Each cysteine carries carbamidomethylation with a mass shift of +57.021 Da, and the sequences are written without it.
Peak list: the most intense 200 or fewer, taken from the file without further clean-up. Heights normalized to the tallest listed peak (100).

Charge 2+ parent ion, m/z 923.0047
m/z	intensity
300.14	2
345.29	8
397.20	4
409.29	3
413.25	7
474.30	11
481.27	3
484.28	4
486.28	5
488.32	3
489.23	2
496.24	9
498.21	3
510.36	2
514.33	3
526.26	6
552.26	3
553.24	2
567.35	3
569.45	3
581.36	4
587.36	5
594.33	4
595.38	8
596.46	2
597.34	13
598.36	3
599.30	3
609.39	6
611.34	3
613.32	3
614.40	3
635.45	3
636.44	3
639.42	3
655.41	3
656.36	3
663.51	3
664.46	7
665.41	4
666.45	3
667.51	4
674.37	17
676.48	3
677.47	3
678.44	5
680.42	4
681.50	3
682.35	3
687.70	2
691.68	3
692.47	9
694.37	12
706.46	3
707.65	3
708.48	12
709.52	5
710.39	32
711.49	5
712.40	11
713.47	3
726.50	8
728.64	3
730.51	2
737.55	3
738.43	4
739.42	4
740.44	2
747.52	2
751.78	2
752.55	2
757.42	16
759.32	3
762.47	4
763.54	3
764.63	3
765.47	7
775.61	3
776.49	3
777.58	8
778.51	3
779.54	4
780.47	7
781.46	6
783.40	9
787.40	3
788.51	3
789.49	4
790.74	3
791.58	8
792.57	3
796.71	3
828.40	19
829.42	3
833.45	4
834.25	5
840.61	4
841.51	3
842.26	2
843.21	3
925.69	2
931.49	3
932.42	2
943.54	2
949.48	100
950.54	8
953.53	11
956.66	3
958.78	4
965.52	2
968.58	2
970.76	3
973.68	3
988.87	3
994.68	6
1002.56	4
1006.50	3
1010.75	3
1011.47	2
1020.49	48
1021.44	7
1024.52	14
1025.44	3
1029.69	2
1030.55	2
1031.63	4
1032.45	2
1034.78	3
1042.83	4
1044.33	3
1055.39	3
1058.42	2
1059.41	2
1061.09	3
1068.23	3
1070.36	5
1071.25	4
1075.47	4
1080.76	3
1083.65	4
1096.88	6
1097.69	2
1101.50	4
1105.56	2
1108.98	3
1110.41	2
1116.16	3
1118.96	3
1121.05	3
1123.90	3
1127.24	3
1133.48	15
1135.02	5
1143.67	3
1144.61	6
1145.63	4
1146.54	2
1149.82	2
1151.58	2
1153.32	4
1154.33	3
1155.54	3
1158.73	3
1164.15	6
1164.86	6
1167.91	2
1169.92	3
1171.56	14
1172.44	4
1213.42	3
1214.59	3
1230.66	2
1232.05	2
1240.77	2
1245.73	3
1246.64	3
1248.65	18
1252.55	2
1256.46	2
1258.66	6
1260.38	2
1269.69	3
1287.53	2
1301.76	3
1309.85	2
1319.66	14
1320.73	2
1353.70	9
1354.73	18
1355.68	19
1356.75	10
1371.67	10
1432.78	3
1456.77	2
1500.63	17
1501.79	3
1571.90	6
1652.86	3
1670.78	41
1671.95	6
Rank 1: LLWLADLAGAM(+15.99)SLEGLR [likely]; LLWLADIAGAM(+15.99)SLEGLR [unlikely]
I/L variants: identical fragment masses.
Observed mass: 1843.995 Da
Identified fragments for the first candidate:
949.48 y9
1020.49 y10
1670.78 b16
1248.65 y12
1354.73 b13-17
674.37 y6
1500.63 b14
1133.48 y11
1319.66 y13
1024.52 b10
1171.56 b11
597.34 b5
694.37 b6-18
712.40 b6
474.30 y4
953.53 b9
1371.67 b13
1353.70 b13-18
345.29 y3
950.54 y9 isotope
413.25 b3
1021.44 y10 isotope
526.26 b4
1258.66 b12
1671.95 b16 isotope
587.36 y5
1172.44 b11 isotope
1501.79 b14 isotope
1432.78 y14
598.36 b5 isotope
1652.86 b16-18
713.47 b6 isotope
931.49 y9-18
1025.44 b10 isotope
1320.73 y13 isotope

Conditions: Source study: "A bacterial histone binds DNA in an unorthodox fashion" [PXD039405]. Whole cell extracts or sucrose-gradient fractions digested with LysC/trypsin (iST PreOmics kit); nano-LC C18 with DMSO/formic acid gradients; data-dependent positive mode on Q Exactive (HCD) or LTQ Orbitrap Velos (CID); MaxQuant label-free quantification. Recorded for this sample: organism: Bdellovibrio bacteriovorus; material: cells; extract: sucrose gradient top fraction (soluble cytosolic proteins); method: LTQ Orbitrap Velos, CID, 120 min stepped gradient. The enzyme used for digestion was trypsin. MS/MS fragmentation: CID. Low-resolution MS/MS; allow 0.5 m/z on fragment masses.